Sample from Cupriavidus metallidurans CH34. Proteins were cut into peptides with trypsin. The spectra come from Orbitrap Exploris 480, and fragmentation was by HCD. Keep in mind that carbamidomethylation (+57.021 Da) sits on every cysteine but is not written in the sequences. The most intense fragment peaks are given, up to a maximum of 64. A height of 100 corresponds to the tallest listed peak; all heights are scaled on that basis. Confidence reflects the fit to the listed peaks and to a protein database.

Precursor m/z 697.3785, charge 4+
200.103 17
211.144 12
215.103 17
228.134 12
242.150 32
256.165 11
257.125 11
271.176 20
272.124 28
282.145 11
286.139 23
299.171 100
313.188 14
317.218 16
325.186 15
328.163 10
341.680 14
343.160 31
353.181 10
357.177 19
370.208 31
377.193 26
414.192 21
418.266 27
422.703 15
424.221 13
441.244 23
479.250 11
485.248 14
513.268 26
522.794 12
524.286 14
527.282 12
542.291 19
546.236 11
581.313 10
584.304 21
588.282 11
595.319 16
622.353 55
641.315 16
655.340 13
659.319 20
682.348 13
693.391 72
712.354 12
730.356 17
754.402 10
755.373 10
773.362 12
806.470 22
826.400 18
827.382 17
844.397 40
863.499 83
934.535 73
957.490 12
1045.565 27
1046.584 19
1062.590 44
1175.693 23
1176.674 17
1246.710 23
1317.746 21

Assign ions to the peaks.
ion	m/z
y3 +AVK	317.218
y4 +T	418.266
y6 +GF	622.353
y7 +A	693.391
y8 +I	806.470
y9 +G	863.499
y10 +A	934.535
y11 +Q	1062.590
y13 +AI	1246.710
y14 +A	1317.746
b3 +NAL	299.171
b4 +A	370.208
b5 +A	441.244
b6 +T	542.291
b8 +AC	773.362
b9 +A	844.397
b10 +L	957.490
y11-NH3	1045.565
y11-H2O++	522.794
b3-NH3	282.145
b4-NH3	353.181
b5-NH3	424.221
b6-H2O	524.286
b7-H2O	595.319
a3	271.176
internal-QA	200.103
internal-VD	215.103
internal-AGV	228.134
internal-IQ	242.150
internal-ALA	256.165
internal-QAG	257.125
internal-GVD	272.124
internal-DVA	286.139
internal-AIQ	313.188
internal-AGVD	343.160
internal-DVAA	357.177

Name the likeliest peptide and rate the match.
NALAATACALAAGVDVAAIQAGIAGFTAVK
Reliability: very high, 99%

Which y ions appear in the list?
y3, y4, y6, y7, y8, y9, y10, y11, y13 and y14.

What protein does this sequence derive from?
UDP-N-acetylmuramoyl-tripeptide--D-alanyl-D-alanine ligase (murF, Q1LIM2), residues 295 to 324.

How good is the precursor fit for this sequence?
The m/z should be 697.3772 in theory, so the error is +1.9 ppm.

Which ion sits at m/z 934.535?
The ion y10 accounts for m/z 934.535: the last 10 residues (AGIAGFTAVK), charge 1+.